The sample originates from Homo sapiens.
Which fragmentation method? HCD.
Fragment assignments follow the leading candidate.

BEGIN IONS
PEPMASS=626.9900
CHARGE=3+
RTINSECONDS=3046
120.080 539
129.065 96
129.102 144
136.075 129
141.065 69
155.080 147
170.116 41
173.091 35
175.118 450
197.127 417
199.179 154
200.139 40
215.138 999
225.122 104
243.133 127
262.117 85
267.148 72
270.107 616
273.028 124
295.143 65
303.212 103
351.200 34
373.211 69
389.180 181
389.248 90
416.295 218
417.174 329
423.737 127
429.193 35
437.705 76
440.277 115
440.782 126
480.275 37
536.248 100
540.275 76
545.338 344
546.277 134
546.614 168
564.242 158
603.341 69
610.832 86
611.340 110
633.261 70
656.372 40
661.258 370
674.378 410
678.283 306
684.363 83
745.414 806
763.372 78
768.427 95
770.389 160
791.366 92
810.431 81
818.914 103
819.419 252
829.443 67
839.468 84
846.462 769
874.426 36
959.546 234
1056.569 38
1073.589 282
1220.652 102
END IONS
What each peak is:
* 175.118 = y1 +R
* 303.212 = y2 +K
* 416.295 = y3 +I
* 545.338 = y4 +E
* 674.378 = y5 +E
* 745.414 = y6 +A
* 373.211 = y6^2
* 846.462 = y7 +T
* 423.737 = y7^2
* 959.546 = y8 +L
* 480.275 = y8^2
* 1073.589 = y9 +N
* 1220.652 = y10 +F
* 610.832 = y10^2
* 684.363 = y11^2 +F
* 770.389 = y13^2 +GD
* 818.914 = y14^2 +P
* 546.277 = y14^3
* 243.133 = b2 +EL
* 200.139 = y3-17^2
* 656.372 = y5-18
* 829.443 = y7-17
* 1056.569 = y9-17
* 225.122 = b2-18
* 215.138 = a2
* 155.080 = internal-PG
* 173.091 = internal-TA
* 262.117 = internal-FN
* 267.148 = internal-FF-28
* 270.107 = internal-PGD
* 295.143 = internal-FF
* 417.174 = internal-PGDF
* 564.242 = internal-PGDFF
* 678.283 = internal-PGDFFN
* 120.080 = Imm-F
* 546.614 = y14^3 M+1
Sequence: ELPGDFFNLTAEEIKR (confidence 99%)
Molecular formula: C85H131N21O27
Monoisotopic mass: 1877.9523 Da
Share of listed intensity explained: 72%
Cleavages seen: 13 of 15
Source protein: UBX domain-containing protein 6 (UBXN6, Q9BZV1)
Location: 287-302
Organism: Homo sapiens
Measured neutral mass: 1877.948 Da
Order taken from the database: E1-L2, G4-D5